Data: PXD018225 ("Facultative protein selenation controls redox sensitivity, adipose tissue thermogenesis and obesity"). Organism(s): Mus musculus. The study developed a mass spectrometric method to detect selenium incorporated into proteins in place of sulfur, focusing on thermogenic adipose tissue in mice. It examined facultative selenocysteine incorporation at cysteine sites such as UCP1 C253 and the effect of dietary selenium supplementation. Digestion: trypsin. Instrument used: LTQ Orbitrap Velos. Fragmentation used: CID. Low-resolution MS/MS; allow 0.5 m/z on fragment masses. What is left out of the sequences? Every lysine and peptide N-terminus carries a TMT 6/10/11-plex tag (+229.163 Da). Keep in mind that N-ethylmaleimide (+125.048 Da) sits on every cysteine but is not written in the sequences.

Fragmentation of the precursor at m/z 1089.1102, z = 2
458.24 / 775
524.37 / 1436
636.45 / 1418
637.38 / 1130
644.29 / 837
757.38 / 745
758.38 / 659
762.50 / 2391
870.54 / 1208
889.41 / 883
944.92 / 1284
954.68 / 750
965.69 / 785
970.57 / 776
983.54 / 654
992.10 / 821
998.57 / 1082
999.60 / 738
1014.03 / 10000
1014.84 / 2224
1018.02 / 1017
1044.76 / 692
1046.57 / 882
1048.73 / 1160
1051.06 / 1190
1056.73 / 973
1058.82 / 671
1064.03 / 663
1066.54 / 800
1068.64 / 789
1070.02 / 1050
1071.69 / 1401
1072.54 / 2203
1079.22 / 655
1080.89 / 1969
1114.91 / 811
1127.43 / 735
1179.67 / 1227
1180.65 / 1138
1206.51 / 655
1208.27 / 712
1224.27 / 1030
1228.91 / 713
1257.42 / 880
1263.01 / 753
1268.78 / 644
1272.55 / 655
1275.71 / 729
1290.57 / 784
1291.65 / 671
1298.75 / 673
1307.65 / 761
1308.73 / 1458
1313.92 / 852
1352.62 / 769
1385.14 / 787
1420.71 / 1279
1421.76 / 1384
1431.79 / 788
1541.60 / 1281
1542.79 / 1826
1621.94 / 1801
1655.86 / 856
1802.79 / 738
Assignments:
636.45: y3
1179.67: y7
1307.65: y8
1420.71: y9
458.24: b2
644.29: b4
757.38: b5
870.54: b6
998.57: b7
1290.57: y8-NH3
1068.64: b8-NH3
970.57: a7
999.60: b7 M+1
1180.65: y7 M+1
1291.65: y8-NH3 M+1
1421.76: y9 M+1
Shortlist:
  NNVSLLQSCIDLFK - secure, 99%
Matched intensity: 21%
Bond coverage: 6 of 13
From protein: Sorting nexin-5 (Snx5, Q9D8U8)
Position in protein: 389-402
Precursor neutral mass: 2176.206 Da